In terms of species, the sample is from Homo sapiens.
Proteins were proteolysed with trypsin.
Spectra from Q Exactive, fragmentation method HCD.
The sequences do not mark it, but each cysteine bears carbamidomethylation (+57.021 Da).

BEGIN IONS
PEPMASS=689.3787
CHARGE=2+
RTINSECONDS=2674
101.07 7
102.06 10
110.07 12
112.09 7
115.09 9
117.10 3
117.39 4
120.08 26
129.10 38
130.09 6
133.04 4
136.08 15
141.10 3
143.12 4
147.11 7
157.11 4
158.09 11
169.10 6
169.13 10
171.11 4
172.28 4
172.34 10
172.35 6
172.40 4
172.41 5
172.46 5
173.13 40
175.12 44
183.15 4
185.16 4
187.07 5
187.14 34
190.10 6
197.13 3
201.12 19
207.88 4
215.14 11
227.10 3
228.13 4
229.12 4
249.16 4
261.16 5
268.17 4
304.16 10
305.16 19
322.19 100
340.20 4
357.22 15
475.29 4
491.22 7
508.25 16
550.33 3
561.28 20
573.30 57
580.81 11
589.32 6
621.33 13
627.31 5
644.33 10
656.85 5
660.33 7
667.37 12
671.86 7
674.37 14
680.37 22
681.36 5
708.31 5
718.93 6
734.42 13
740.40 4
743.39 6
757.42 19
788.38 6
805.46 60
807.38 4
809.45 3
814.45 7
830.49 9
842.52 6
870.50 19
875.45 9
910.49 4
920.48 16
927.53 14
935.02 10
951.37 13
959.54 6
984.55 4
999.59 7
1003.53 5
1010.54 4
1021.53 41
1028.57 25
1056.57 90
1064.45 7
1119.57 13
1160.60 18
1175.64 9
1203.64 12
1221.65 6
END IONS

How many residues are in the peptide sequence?
Number of residues: 12.

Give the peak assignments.
y1 +R: 175.12
y2 +F: 322.19
y4 +GE: 508.25
y5 +L: 621.33
y6 +L: 734.42
y7 +A: 805.46
y8 +D: 920.48
y9 +T: 1021.53
y10++ +R: 589.32
b2 +SL: 201.12
b3 +R: 357.22
b5 +TD: 573.30
b6 +A: 644.33
b7 +L: 757.42
b8 +L: 870.50
b9 +G: 927.53
b10 +E: 1056.57
b11 +F: 1203.64
y1-H2O: 157.11
y1-NH3: 158.09
y2-NH3: 305.16
y4-NH3: 491.22
y10-NH3: 1160.60
y10-NH3++: 580.81
b3-NH3: 340.20
b6-NH3: 627.31
b7-NH3: 740.40
a2: 173.13
a10: 1028.57
a11: 1175.64
p-H2O++: 680.37
internal LG-CO: 143.12
internal LG: 171.11
internal DA: 187.07
imm. E: 102.06
imm. R-NH3: 112.09
imm. F: 120.08

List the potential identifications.
SLRTDALLGEFR
How sure: very high

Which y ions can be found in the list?
y1, y2, y4, y5, y6, y7, y8, y9 and y10.